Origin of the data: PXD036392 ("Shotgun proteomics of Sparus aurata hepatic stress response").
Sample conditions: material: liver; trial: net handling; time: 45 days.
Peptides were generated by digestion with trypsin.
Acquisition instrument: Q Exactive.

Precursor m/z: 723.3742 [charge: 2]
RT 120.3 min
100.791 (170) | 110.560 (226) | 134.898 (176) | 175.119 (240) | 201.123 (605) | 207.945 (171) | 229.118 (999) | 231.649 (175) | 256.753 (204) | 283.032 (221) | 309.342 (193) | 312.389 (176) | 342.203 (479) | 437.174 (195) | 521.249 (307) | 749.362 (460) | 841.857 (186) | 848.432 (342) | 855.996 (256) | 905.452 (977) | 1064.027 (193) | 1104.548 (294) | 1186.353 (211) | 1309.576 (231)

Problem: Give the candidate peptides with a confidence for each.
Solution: DLLAQGVLDNMTR (99%)

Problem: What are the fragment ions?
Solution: {"229.118": "b2", "905.452": "y8", "201.123": "a2", "342.203": "b3", "749.362": "y6", "848.432": "y7", "521.249": "y4", "1104.548": "y10", "175.119": "y1"}